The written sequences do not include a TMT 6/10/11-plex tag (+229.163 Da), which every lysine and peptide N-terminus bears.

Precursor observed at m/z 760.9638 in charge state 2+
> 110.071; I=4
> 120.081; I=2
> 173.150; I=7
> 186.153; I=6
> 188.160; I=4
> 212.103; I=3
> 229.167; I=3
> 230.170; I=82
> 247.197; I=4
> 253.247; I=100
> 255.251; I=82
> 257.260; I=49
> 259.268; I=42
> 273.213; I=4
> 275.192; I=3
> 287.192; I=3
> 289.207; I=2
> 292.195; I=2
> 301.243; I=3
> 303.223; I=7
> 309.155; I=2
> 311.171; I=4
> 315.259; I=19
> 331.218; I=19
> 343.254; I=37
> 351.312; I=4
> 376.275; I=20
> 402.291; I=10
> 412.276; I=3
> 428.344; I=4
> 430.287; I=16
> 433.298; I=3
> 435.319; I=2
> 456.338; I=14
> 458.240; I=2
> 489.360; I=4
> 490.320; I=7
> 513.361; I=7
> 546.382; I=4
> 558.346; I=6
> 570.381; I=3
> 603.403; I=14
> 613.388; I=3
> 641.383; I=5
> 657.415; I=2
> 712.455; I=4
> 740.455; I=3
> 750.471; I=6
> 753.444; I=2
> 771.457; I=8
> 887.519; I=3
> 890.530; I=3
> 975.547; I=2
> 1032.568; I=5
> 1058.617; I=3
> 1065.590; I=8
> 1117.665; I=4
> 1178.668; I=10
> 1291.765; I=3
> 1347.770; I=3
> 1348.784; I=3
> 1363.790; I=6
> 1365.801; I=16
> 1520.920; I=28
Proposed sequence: LIGGSNFGGIK (prob. 0.99)
Elemental formula: C64[13C]8H119N15[15N]2O18 | Theoretical neutral mass: 1519.9128 Da | Bond coverage: 10 of 10 | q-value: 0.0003 | Protein match: Cinnamoyl-Coa reductase (KIW84_071326, A0A9D4VK91) | Protein positions: 296-306 | Organism: Pisum sativum | Precursor neutral mass: 1519.913 Da
Ions assigned: 120.081 is immonium F | 230.170 is cleaved tag | 315.259 is a1 | 343.254 is b1 | 376.275 is y1 | 428.344 is a2 | 456.338 is b2 | 489.360 is y2 | 513.361 is b3 | 546.382 is y3 | 570.381 is b4 | 603.403 is y4 | 657.415 is b5 | 750.471 is y5 | 753.444 is b6-H2O | 771.457 is b6 | 975.547 is b8 | 1032.568 is b9 | 1065.590 is y9 | 1178.668 is y10 | 1520.920 is parent

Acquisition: Sample source (organism): Lathyrus oleraceus subsp. oleraceus. Conditions of this sample: material: seed protein isolate. Digestion protease: trypsin. What were the spectra measured on? Q Exactive.